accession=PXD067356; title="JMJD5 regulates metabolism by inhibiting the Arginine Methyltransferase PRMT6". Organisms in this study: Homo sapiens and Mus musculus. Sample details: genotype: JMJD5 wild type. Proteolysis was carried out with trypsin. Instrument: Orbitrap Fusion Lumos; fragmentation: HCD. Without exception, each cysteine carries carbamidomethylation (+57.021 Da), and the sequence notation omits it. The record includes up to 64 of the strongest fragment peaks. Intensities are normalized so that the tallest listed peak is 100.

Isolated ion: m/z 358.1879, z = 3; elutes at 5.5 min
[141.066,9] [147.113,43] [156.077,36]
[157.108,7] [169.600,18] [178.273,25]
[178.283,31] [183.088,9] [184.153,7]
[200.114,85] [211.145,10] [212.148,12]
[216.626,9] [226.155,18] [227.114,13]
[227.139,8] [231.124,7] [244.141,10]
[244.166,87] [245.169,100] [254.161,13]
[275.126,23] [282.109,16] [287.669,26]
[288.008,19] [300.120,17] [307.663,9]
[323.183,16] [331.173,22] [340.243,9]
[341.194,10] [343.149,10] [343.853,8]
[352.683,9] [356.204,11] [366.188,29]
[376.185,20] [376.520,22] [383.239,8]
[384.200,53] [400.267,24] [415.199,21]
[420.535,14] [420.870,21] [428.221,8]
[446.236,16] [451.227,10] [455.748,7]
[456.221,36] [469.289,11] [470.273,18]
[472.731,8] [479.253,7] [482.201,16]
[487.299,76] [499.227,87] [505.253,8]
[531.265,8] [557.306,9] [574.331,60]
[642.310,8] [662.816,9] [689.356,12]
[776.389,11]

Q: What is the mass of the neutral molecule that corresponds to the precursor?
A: 1071.542 Da, from (m/z − 1.00728) × 3.

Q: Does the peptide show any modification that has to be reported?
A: Yes, this peptide has carbamylation on the N-terminus.

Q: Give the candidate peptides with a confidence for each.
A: [+43.0058]-RPSDSSRPK [highly likely, 90%]

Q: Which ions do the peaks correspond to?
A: 244.166 is y2+, 499.227 is b4+, 200.114 is b1+, 487.299 is y4+, 574.331 is y5+, 384.200 is b3+, 147.113 is y1+, 366.188 is b3-H2O+, 287.669 is y5++, 400.267 is y3+, 331.173 is internal SSR, 415.199 is b7++, 470.273 is y4-NH3+, 226.155 is y2-H2O+, 300.120 is internal PSD, 482.201 is b4-NH3+, 282.109 is internal PSD-H2O, 323.183 is internal SRP-H2O, 254.161 is internal RP, 689.356 is y6+, 776.389 is y7+, 469.289 is y4-H2O+, 356.204 is a3+, 244.141 is internal SR, 341.194 is internal SRP, 557.306 is y5-NH3+, 428.221 is y8-H2O++, 227.139 is y2-NH3+, 383.239 is y3-NH3+

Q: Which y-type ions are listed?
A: y1, y2, y3, y4, y5, y6 and y7.

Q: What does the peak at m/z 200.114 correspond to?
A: m/z 200.114 is b1+: the first residue (R), charge 1+.